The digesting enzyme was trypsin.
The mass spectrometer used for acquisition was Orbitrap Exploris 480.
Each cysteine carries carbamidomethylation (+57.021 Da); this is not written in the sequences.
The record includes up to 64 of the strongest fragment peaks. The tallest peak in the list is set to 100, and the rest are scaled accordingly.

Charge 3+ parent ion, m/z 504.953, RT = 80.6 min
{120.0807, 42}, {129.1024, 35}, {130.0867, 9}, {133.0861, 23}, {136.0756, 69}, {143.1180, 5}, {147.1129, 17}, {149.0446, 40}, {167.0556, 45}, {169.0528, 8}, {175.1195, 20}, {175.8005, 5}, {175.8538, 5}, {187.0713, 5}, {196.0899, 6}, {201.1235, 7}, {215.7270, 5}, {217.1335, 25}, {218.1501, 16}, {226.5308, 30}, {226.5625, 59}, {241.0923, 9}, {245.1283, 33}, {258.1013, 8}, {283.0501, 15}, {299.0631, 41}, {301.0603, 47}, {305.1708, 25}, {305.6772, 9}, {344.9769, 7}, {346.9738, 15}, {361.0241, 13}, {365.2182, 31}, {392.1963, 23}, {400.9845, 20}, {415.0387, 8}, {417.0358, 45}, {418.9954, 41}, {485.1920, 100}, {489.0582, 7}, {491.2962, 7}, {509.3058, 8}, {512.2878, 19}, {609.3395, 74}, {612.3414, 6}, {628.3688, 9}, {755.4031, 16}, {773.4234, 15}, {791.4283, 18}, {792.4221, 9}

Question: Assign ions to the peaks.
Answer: {"120.0807": "imm(F)", "129.1024": "y1-H2O", "130.0867": "y1-NH3", "136.0756": "imm(Y)", "147.1129": "y1", "187.0713": "b2", "201.1235": "y2-NH3", "218.1501": "y2", "305.1708": "y5^2", "365.2182": "y3", "392.1963": "int(PFF)", "509.3058": "b5-H2O", "512.2878": "y4", "609.3395": "y5", "628.3688": "b6", "773.4234": "b7-H2O", "791.4283": "b7"}

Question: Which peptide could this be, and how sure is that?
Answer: EGVKLTYLPFFAK
Assignment confidence: 0.99
Also possible: nothing close

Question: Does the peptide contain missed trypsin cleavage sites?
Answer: Missed sites: 1, after K4.